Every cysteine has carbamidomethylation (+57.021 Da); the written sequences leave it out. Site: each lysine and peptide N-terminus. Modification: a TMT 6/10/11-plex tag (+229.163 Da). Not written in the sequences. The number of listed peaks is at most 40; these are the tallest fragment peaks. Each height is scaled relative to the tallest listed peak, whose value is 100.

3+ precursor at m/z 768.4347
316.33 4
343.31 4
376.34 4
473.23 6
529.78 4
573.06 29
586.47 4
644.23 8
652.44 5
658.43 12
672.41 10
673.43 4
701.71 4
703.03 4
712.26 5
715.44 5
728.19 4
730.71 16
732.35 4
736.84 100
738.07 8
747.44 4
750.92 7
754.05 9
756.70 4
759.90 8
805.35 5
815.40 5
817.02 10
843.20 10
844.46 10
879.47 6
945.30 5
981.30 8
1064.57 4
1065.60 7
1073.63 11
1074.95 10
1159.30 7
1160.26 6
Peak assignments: y8++ at 573.06 | a4+ at 644.23 | b4+ at 672.41 | b4+ 13C at 673.43 | y4-H2O+ at 728.19 | b12++ or y11++ at 730.71 | y5+ at 843.20 | b6+ at 844.46 | b7+ at 945.30 | y16++ at 981.30 | b9+ at 1159.30 | b9+ 13C at 1160.26
Matches:
1. LTLDGDTVDSITPDKVR, 0.99
PTMs: only the fixed ones; Theoretical neutral mass: 2302.2786 Da; Error: +1.6 ppm; Explained intensity: 31%

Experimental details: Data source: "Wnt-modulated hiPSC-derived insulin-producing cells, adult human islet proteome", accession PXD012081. The sample analysed here came from Homo sapiens. Sample details: run type: fraction series; material: hiPSC-derived pancreatic endocrine cells and adult pancreatic islets (mixed in TMT pool); extract: basic pH reversed-phase peptide fraction. The digest was prepared with trypsin. Peptides were fragmented with CID and the spectra were recorded on Orbitrap Fusion. Fragment m/z values are accurate only to about 0.5.